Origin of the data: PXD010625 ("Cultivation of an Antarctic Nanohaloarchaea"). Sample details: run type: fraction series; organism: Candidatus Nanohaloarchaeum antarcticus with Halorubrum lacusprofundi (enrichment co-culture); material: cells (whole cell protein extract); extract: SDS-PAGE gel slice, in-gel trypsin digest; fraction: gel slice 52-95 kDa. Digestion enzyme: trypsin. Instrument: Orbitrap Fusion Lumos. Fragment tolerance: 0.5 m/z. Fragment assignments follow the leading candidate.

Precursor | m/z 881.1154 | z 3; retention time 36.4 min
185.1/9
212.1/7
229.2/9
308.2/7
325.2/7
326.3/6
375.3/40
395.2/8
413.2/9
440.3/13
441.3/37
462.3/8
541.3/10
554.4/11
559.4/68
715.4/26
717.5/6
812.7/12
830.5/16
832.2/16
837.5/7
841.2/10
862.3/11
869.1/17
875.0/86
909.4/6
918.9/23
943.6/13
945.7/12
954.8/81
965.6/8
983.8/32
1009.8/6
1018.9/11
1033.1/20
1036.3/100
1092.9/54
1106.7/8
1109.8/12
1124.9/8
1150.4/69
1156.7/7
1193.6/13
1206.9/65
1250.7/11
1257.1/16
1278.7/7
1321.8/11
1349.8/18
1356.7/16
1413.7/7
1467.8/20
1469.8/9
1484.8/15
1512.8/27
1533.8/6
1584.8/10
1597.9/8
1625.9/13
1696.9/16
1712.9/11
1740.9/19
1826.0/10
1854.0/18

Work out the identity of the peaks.
y3 375.3
y4 462.3
y5 559.4
y7 715.4
y8 830.5
y9 943.6
y10 1106.7
y13 1467.8
y14(2+) 812.7
y15(2+) 862.3
y16(2+) 918.9
y17(2+) 954.8
y18(2+) 1036.3
y19(2+) 1092.9
y20(2+) 1150.4
y21(2+) 1206.9
y22(2+) 1257.1
y5-H2O 541.3
y17-H2O(2+) 945.7
b2-H2O 212.1
b3-H2O 325.2
b4-H2O 440.3
b4-NH3 441.3
b5-NH3 554.4
b6-NH3 717.5
b10-H2O 1156.7
b14-H2O(2+) 841.2
b17-H2O(2+) 983.8
b18-H2O(2+) 1033.1
precursor-H2O(3+) 875.0

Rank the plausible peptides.
QTLDLYANVRPTYYLDGVPSPMK
Match confidence: 99%

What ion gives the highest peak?
The peak at m/z 1036.3 is assigned to y18(2+), which represents the last 18 residues (YANVRPTYYLDGVPSPMK), charge 2+.

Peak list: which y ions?
y3, y4, y5, y7, y8, y9, y10, y13, y14, y15, y16, y17, y18, y19, y20, y21 and y22.